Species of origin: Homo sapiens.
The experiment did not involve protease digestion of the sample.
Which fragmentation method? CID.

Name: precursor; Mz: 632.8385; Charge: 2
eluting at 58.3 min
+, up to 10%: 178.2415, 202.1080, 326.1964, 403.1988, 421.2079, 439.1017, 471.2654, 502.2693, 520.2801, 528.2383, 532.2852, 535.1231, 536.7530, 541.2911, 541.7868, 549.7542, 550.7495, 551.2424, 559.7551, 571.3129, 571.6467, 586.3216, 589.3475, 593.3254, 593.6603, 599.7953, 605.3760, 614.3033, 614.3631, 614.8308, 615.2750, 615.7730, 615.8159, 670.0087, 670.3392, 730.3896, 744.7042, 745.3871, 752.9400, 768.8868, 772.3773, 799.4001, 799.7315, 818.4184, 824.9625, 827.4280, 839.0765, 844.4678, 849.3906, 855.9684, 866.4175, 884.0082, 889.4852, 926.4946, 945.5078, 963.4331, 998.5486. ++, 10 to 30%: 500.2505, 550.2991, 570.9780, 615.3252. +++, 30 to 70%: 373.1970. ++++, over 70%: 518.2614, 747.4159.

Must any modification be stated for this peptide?
No, nothing to report.

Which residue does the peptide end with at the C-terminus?
F, that is, phenylalanine.

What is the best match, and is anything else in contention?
{"YRVTLNPPGTF": "99%"}

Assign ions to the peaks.
y4-H2O at 403.20 | y4 at 421.21 | b8++ at 471.27 | y5-H2O at 500.25 | y5 at 518.26 | b10-H2O++ at 541.29 | b10-NH3++ at 541.79 | b10++ at 550.30 | y6-NH3 at 615.28 | b6-NH3 at 730.39 | y7 at 745.39 | b6 at 747.42 | b7 at 844.47 | y9 at 945.51 | b9 at 998.55

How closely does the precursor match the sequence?
We calculate m/z 632.8379, so the error is +1.0 ppm.

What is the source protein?
NADH dehydrogenase [ubiquinone] 1 alpha subcomplex subunit 11 (NDUFA11, Q86Y39), residues 39 to 49.